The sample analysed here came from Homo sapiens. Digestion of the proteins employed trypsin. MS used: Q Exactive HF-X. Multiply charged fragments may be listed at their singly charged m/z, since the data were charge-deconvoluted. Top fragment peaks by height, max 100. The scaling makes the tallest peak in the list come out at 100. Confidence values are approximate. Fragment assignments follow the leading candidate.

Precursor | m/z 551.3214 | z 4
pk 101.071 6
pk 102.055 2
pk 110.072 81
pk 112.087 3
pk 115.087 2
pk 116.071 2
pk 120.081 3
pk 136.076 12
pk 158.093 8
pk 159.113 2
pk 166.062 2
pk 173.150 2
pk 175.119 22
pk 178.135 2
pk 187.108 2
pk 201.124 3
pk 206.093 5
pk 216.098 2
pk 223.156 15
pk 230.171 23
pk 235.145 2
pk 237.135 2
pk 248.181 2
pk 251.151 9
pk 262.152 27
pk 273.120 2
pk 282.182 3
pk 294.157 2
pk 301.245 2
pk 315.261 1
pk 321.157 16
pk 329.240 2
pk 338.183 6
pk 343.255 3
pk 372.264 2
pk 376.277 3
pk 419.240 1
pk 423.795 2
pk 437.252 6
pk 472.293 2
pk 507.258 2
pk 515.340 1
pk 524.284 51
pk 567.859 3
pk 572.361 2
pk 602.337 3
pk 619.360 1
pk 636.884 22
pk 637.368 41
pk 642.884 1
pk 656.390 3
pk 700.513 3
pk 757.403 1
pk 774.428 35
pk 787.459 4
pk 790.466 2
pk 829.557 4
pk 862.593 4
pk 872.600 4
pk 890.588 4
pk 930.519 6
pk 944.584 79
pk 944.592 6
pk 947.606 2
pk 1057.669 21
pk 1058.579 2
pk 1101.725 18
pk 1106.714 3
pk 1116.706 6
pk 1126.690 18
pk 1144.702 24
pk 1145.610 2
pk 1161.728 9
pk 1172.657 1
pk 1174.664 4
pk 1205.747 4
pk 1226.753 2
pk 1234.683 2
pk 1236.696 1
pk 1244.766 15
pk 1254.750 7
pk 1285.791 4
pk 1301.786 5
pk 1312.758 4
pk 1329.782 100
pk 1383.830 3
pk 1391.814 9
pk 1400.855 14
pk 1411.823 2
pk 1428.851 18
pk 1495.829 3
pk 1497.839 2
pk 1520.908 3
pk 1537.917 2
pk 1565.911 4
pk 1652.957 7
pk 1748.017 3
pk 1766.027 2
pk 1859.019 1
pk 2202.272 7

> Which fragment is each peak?
1329.78	b8
110.07	Imm-H
944.58	b4
524.28	y4
637.37	y5
774.43	y6
1144.70	b6
230.17	cleaved tag
636.88	b7^2+
175.12	y1
1057.67	b5
1428.85	b9
1126.69	b6-H2O
321.16	y2-NH3
223.16	internal HI-CO
1400.86	a9
136.08	Imm-Y
251.15	internal HI
158.09	y1-NH3
2202.27	parent
1254.75	b7-H2O
338.18	y2
437.25	y3
101.07	Imm-Q
930.52	y8
1116.71	a6
1301.79	a8
829.56	b3
1312.76	b8-NH3
1565.91	b10
700.51	b2
201.12	internal IS
343.26	b1
112.09	Imm-R-NH3
602.34	internal K[+229.1629]ED
656.39	b8-H2O^2+
1748.02	b12-H2O
507.26	y4-NH3
1537.92	a10
1411.82	b9-NH3
216.10	internal SQ
1145.61	y10
273.12	internal SQG
1766.03	b12
294.16	internal GVH
1058.58	y9
102.06	Imm-E
159.11	internal SV-CO
237.14	internal VH
187.11	internal SV
757.40	y6-NH3
619.36	y5-H2O
315.26	a1
419.24	y3-H2O

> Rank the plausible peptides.
[+229.1629]-LK[+229.1629]EDISQGVHISVYR
Reliability: 0.99
Also possible: none in contention